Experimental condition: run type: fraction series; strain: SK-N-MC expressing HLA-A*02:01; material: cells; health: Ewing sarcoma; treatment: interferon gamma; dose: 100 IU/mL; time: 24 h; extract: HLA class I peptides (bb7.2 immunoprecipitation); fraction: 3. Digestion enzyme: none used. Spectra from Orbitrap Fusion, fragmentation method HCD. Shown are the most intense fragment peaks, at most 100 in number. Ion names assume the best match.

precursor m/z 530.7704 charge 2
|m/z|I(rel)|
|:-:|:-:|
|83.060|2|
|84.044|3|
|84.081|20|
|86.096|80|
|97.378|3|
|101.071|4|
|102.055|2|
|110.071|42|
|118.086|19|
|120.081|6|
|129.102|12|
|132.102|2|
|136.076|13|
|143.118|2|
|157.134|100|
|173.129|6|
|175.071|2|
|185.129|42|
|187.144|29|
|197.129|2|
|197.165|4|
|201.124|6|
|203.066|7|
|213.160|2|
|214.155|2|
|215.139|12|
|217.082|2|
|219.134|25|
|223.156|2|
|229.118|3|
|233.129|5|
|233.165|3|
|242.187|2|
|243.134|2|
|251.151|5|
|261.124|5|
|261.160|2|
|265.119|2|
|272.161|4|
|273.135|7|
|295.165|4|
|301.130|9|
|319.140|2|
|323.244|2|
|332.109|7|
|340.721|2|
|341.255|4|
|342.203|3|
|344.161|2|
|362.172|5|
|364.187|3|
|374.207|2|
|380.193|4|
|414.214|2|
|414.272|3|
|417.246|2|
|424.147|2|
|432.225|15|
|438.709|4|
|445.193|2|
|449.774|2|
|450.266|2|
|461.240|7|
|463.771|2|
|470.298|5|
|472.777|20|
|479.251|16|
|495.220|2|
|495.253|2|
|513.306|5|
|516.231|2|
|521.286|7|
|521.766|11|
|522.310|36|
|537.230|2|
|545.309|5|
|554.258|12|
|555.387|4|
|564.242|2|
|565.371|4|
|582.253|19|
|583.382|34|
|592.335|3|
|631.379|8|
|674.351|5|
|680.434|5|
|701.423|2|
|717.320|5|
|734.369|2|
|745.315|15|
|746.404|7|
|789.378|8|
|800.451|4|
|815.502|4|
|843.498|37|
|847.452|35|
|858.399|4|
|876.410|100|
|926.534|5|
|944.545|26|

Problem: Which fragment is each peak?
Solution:
| m/z | ion |
|---|---|
| 132.102 | y1+ |
| 295.165 | y2+ |
| 432.225 | y3+ |
| 545.309 | y4+ |
| 674.351 | y5+ |
| 789.378 | y6+ |
| 876.410 | y7+ |
| 438.709 | y7++ |
| 495.253 | y8++ |
| 185.129 | b2+ |
| 272.161 | b3+ |
| 516.231 | b5+ |
| 414.214 | y3-H2O+ |
| 858.399 | y7-H2O+ |
| 157.134 | a2+ |
| 521.766 | precursor-H2O++ |
| 173.129 | int IS-CO |
| 175.071 | int SD-CO |
| 201.124 | int IS |
| 203.066 | int SD |
| 215.139 | int EL-CO |
| 223.156 | int LH-CO |
| 243.134 | int EL |
| 251.151 | int LH |
| 273.135 | int HY-CO |
| 301.130 | int HY |
| 332.109 | int SDE |
| 380.193 | int ELH |
| 445.193 | int ISDE |
| 495.220 | int DELH |
| 84.044 | immonium E-H2O |
| 86.096 | immonium L/I |
| 102.055 | immonium E |
| 110.071 | immonium H |
| 136.076 | immonium Y |

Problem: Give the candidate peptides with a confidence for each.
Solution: AISDELHYL
Posterior probability: 0.99
Apparently also in the isolation window: KLVELPYTV (2+, m/z 531.32): y1+ 118.086, y2+ 219.134, b2+ 242.187, b3+ 341.255, b4+ 470.298, y4+ 479.251, b5+ 583.382, y5+ 592.335, b6+ 680.434, b7+ 843.498, b8+ 944.545